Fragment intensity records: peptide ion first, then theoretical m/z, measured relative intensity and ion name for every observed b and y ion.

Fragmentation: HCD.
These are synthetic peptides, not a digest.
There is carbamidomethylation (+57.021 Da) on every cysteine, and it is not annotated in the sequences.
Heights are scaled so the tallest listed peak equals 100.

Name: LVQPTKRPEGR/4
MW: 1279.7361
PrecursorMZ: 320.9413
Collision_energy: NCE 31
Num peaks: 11
175.119 3 y1
181.095 1 y3^2
229.622 1 y4^2
232.140 10 y2
307.672 3 y5^2
314.182 7 y8^3
371.720 7 y6^2
422.243 14 y7^2
458.236 9 y4
470.770 100 y8^2
534.799 4 y9^2

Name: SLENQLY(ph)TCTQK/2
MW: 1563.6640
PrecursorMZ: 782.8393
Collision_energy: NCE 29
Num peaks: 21
147.113 7 y1
201.123 37 b2
275.171 6 y2
330.166 14 b3
376.219 11 y3
444.209 12 b4
497.209 1 y7^2
536.250 15 y4
561.238 6 y8^2
572.267 13 b5
618.260 8 y9^2
637.297 52 y5
682.781 3 y10^2
685.352 6 b6
739.323 1 y11^2
880.327 100 y6
928.381 2 b7
993.411 81 y7
1121.470 5 y8
1235.513 29 y9
1364.555 7 y10

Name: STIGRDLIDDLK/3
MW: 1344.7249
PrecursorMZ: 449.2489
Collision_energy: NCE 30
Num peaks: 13
147.113 32 y1
189.087 25 b2
260.197 68 y2
358.713 1 y6^2
375.224 13 y3
490.251 13 y4
522.788 53 y9^2
579.330 100 y10^2
603.335 8 y5
629.854 16 y11^2
716.419 3 y6
743.405 6 b7
831.446 2 y7

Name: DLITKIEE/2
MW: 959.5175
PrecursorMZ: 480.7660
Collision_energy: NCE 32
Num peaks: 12
148.060 17 y1
229.118 75 b2
277.103 5 y2
342.202 4 b3
366.711 4 y6^2
390.187 13 y3
443.250 3 b4
518.282 32 y4
619.330 100 y5
684.429 5 b6
732.414 71 y6
813.472 5 b7

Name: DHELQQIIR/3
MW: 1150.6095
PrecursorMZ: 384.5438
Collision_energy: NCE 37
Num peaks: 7
175.119 100 y1
253.093 67 b2
288.203 51 y2
382.136 80 b3
401.287 30 y3
495.220 17 b4
529.346 15 y4

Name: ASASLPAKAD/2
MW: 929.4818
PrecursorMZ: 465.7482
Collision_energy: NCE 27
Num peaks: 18
134.045 2 y1
159.076 13 b2
205.082 2 y2
230.114 3 b3
251.137 3 y5^2
307.679 2 y6^2
317.146 9 b4
333.177 6 y3
386.714 2 y8^2
399.229 2 b9^2
404.214 3 y4
430.230 7 b5
501.267 100 y5
614.351 14 y6
701.383 20 y7
772.420 15 y8
797.452 2 b9
859.452 2 y9